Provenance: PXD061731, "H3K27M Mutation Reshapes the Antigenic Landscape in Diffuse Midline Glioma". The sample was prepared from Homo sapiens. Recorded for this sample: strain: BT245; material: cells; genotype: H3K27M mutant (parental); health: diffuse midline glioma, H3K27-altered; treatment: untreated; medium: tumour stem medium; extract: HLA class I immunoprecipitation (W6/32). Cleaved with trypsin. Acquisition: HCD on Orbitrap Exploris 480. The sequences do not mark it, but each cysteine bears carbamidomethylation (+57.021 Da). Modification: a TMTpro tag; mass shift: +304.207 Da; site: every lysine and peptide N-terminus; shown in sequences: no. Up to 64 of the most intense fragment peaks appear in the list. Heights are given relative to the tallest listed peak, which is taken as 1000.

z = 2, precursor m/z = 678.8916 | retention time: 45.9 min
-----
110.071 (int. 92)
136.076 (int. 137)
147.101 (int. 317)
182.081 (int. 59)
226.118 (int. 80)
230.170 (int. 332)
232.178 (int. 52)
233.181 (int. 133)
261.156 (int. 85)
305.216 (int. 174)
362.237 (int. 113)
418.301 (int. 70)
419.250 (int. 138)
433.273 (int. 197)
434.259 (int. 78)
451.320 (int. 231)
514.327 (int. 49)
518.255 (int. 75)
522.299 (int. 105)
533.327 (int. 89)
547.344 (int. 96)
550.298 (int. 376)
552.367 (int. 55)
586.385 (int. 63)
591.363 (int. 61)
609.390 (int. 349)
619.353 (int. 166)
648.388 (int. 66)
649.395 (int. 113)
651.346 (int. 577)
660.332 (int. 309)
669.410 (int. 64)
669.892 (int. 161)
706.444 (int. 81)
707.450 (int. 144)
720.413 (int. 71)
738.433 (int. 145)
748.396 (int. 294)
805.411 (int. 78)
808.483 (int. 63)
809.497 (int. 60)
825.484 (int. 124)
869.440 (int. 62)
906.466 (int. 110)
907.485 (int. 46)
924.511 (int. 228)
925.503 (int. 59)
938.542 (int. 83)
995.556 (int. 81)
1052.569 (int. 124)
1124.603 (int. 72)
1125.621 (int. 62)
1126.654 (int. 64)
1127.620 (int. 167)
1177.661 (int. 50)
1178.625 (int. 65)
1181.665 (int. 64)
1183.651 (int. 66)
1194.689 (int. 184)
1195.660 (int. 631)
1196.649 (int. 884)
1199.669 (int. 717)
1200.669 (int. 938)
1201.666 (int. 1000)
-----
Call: GAWEGTK
Conf.: 99%
Mods: only the fixed ones
Elemental formula: C49[13C]14H99N11[15N]4O17
Error: -0.6 ppm
Backbone bonds with an ion: 6 of 6
Explained peaks:
-----
110.071 (int. 92) = ?
136.076 (int. 137) = ?
147.101 (int. 317) = ?
182.081 (int. 59) = ?
226.118 (int. 80) = ?
230.170 (int. 332) = ?
232.178 (int. 52) = ?
233.181 (int. 133) = ?
261.156 (int. 85) = ?
305.216 (int. 174) = tag ion
362.237 (int. 113) = b1
418.301 (int. 70) = ?
419.250 (int. 138) = ?
433.273 (int. 197) = b2
434.259 (int. 78) = ?
451.320 (int. 231) = y1
514.327 (int. 49) = ?
518.255 (int. 75) = ?
522.299 (int. 105) = ?
533.327 (int. 89) = ?
547.344 (int. 96) = ?
550.298 (int. 376) = ?
552.367 (int. 55) = y2
586.385 (int. 63) = ?
591.363 (int. 61) = a3
609.390 (int. 349) = y3
619.353 (int. 166) = b3
648.388 (int. 66) = ?
649.395 (int. 113) = ?
651.346 (int. 577) = ?
660.332 (int. 309) = ?
669.410 (int. 64) = ?
669.892 (int. 161) = precursor-H2O++
706.444 (int. 81) = ?
707.450 (int. 144) = ?
720.413 (int. 71) = y4-H2O
738.433 (int. 145) = y4
748.396 (int. 294) = b4
805.411 (int. 78) = b5
808.483 (int. 63) = ?
809.497 (int. 60) = ?
825.484 (int. 124) = ?
869.440 (int. 62) = ?
906.466 (int. 110) = b6
907.485 (int. 46) = y5-NH3
924.511 (int. 228) = y5
925.503 (int. 59) = y5 M+1
938.542 (int. 83) = ?
995.556 (int. 81) = y6
1052.569 (int. 124) = ?
1124.603 (int. 72) = ?
1125.621 (int. 62) = ?
1126.654 (int. 64) = ?
1127.620 (int. 167) = ?
1177.661 (int. 50) = ?
1178.625 (int. 65) = ?
1181.665 (int. 64) = ?
1183.651 (int. 66) = ?
1194.689 (int. 184) = ?
1195.660 (int. 631) = ?
1196.649 (int. 884) = ?
1199.669 (int. 717) = ?
1200.669 (int. 938) = ?
1201.666 (int. 1000) = ?
-----